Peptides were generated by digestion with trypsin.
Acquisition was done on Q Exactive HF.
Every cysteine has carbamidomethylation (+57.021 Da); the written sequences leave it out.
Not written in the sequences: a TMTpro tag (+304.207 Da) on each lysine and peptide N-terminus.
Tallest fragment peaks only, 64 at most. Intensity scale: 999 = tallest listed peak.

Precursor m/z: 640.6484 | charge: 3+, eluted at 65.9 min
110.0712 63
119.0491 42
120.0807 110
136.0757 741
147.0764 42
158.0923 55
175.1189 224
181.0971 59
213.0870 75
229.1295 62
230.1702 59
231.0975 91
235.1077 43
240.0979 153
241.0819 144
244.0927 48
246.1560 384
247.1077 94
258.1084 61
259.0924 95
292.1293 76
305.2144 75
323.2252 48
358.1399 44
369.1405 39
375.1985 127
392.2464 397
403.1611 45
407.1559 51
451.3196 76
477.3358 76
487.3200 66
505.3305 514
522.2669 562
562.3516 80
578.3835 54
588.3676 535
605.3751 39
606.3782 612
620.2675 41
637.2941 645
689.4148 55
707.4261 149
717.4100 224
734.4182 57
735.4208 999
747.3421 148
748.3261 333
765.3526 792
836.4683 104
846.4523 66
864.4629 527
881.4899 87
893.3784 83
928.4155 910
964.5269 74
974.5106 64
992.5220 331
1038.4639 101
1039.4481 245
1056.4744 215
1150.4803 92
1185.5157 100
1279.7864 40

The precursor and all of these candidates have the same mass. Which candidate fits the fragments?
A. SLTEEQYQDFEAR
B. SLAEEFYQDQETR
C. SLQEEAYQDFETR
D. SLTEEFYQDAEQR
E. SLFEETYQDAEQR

Answer A: SLTEEQYQDFEAR. Match counts for b and y ions: 15 for A, 3 for B, 3 for C, 8 for D and 3 for E.

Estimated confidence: near certain, 99%
Ion assignments:
735.4208 → b4
928.4155 → y7
765.3526 → y6
136.0757 → imm(Y)
637.2941 → y5
606.3782 → b3
522.2669 → y4
588.3676 → b3-H2O
864.4629 → b5
505.3305 → b2
392.2464 → b1
246.1560 → y2
748.3261 → y6-NH3
992.5220 → b6
1039.4481 → y8-NH3
175.1189 → y1
717.4100 → b4-H2O
1056.4744 → y8
240.0979 → internal EQ-H2O
707.4261 → a4
747.3421 → y6-H2O
241.0819 → internal EE-H2O
375.1985 → y3
120.0807 → imm(F)
836.4683 → a5
1038.4639 → y8-H2O
1185.5157 → y9
259.0924 → internal EE
231.0975 → internal TE
292.1293 → internal QY
477.3358 → a2
305.2144 → cleaved tag
213.0870 → internal TE-H2O
964.5269 → a6
846.4523 → b5-H2O
487.3200 → b2-H2O
974.5106 → b6-H2O
229.1295 → y2-NH3
258.1084 → internal EQ
158.0923 → y1-NH3
578.3835 → a3
407.1559 → internal YQD
244.0927 → internal QD
620.2675 → y5-NH3